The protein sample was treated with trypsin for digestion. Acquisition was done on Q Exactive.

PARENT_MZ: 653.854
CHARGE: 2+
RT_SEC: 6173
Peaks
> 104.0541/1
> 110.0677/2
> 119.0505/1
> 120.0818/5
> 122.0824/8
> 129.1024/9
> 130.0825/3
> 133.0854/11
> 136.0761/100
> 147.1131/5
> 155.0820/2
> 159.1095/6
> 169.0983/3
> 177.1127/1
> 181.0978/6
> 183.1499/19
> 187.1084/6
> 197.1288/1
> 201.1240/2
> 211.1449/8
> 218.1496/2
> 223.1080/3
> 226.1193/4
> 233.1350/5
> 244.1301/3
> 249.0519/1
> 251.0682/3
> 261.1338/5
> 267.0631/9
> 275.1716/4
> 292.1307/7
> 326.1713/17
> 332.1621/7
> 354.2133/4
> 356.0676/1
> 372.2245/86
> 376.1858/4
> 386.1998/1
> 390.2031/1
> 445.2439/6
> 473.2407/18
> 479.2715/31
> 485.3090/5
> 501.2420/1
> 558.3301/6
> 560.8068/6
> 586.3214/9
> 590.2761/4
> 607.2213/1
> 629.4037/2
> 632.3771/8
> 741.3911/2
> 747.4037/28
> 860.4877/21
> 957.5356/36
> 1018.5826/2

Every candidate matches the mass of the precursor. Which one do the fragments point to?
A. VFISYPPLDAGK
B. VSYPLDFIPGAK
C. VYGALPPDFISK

(B)

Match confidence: 0.99
Ions assigned:
120.0818: immonium F
129.1024: y1-H2O
136.0761: immonium Y
147.1131: y1
155.0820: internal PG
169.0983: b2-H2O
183.1499: internal PL-CO
187.1084: b2
201.1240: y2-NH3
211.1449: internal PL
218.1496: y2
226.1193: internal PGA
275.1716: y3
326.1713: internal PLD
332.1621: b3-H2O
354.2133: y4-H2O
372.2245: y4
376.1858: internal LDF
473.2407: internal PLDF
479.2715: y9++
485.3090: y5
560.8068: y10++
586.3214: internal PLDFI
632.3771: y6
747.4037: y7
860.4877: y8
957.5356: y9